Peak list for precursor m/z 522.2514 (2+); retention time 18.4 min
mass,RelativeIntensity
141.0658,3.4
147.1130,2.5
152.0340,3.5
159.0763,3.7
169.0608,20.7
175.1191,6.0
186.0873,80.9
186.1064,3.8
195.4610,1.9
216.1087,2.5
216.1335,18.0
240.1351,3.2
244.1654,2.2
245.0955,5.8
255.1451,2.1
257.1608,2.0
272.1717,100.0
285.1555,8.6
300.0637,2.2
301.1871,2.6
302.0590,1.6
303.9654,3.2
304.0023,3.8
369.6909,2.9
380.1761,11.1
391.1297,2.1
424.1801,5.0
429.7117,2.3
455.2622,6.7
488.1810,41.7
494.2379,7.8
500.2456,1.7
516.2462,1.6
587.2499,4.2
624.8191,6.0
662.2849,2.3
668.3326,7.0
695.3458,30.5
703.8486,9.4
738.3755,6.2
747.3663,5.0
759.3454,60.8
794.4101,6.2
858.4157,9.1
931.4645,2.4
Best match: GQVPM[Oxidation]QDPR, 0.99
PTMs: oxidation on M5; Molecular formula: C42H70N14O15S; Precursor mass error: +1.6 ppm; Explained intensity: 76%; From protein: Cleavage stimulation factor subunit 2 (CSTF2, Q8HXM1); Species: Bos taurus; Observed mass: 1042.488 Da; Order not shown by the fragments: G1-Q2, P4-D7
Peak assignments:
272.1717  y2
186.0873  b2
759.3454  y6
488.1810  int PM[Oxidation]QD
695.3458  y6-64
169.0608  b2-17
380.1761  y6^2
858.4157  y7
285.1555  b3
794.4101  y7-64
175.1191  y1
245.0955  int PM[Oxidation]
429.7117  y7^2
255.1451  y2-17
391.1297  int M[Oxidation]QD
257.1608  a3

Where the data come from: Sample: Bos taurus. The sample: material: testes parenchyma. The protease here was trypsin. Mass spectrometer Q Exactive, fragmentation HCD.